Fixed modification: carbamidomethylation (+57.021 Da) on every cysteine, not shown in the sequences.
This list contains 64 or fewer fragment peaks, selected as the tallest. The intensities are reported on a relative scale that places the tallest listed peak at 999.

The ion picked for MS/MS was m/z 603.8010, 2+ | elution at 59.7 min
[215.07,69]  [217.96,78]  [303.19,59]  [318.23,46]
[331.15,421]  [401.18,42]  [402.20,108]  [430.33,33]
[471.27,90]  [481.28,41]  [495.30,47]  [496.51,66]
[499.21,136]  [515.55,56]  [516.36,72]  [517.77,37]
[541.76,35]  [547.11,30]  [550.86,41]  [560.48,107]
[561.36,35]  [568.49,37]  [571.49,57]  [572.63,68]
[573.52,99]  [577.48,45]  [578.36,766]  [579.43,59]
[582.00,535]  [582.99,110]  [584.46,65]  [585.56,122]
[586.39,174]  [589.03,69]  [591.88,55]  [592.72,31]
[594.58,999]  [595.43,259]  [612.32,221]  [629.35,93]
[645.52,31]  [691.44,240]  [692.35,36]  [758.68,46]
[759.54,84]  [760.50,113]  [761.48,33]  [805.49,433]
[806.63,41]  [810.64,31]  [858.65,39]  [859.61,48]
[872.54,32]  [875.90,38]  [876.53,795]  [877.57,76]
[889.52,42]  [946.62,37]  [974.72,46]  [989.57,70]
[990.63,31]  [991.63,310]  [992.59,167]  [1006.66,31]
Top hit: CGIANLPYGGGK
Reliability: almost certain, 99%
Runners-up: none in contention
Calculated mass: 1205.5863 Da
Intensity explained: 59%
Bonds covered: 8 of 11
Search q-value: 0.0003
Protein: Catabolic NAD-specific glutamate dehydrogenase RocG (rocG, P39633)
Position in protein: 105-116
Measured neutral mass: 1205.587 Da
Order not shown by the fragments: C1-G2, G10-K12
Fragment matches: a(3) = 303.19, y(4) = 318.23, b(3) = 331.15, b(4) = 402.20, y(5) = 481.28, y(10)²⁺ = 495.30, b(5)-NH3 = 499.21, b(5) = 516.36, y(6) = 578.36, y(6) iso1 = 579.43, precursor-H2O²⁺ = 594.58, b(6)-NH3 = 612.32, b(6) = 629.35, y(7) = 691.44, y(7) iso1 = 692.35, y(8) = 805.49, y(8) iso1 = 806.63, b(8)-NH3 = 872.54, y(9) = 876.53, y(9) iso1 = 877.57, b(8) = 889.52, b(9) = 946.62, y(10) = 989.57, y(10) iso1 = 990.63

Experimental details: The biological source of the sample is Bacillus subtilis subsp. subtilis str. 168. Sample conditions: strain: 168 trp+; material: cells; extract: Lys-C digest; method: LTQ Orbitrap Elite, CID. Fragmentation = CID. Fragment m/z values are accurate only to about 0.5.